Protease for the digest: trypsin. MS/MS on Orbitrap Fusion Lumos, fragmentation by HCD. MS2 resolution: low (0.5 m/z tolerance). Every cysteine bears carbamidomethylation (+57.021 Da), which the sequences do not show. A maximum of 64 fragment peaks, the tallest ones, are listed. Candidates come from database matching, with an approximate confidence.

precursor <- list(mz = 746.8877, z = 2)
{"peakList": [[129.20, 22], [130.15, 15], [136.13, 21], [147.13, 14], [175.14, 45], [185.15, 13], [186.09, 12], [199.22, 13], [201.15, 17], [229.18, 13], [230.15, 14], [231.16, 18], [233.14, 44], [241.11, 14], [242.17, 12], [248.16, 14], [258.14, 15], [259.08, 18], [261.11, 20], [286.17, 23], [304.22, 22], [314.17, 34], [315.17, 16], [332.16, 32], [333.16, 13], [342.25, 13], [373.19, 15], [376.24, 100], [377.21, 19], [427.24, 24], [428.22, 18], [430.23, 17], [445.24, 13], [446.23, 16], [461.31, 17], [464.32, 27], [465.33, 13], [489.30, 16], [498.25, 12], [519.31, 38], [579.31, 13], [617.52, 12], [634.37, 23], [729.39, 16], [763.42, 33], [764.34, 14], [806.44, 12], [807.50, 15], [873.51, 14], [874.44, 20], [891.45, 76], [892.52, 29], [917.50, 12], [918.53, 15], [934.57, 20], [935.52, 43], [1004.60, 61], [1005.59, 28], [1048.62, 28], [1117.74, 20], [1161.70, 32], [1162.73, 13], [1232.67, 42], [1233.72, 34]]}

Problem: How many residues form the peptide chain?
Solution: 12 residues long.

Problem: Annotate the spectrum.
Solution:
y1	175.14
a2	233.14
b2	261.11
y2-H2O	286.17
y2	304.22
b3	376.24
b3 M+1	377.21
y7^2	446.23
a4	461.31
b4	489.30
y4	519.31
y5	634.37
y6	763.42
y6 M+1	764.34
y7-NH3	874.44
y7	891.45
y7 M+1	892.52
y8	1004.60
y8 M+1	1005.59
y9	1117.74
y10	1232.67
y10 M+1	1233.72

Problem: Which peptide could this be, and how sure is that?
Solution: LFDLLQEDSKER
Reliability: 0.99

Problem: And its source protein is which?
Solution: EF-hand domain-containing protein (Tb03.28C22.730, Q57WB3), residues 36 to 47.

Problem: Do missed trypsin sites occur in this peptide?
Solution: 1; cleavage was missed after K10.

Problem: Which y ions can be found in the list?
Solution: y1, y2, y4, y5, y6, y7, y8, y9 and y10.

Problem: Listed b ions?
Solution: b2, b3 and b4.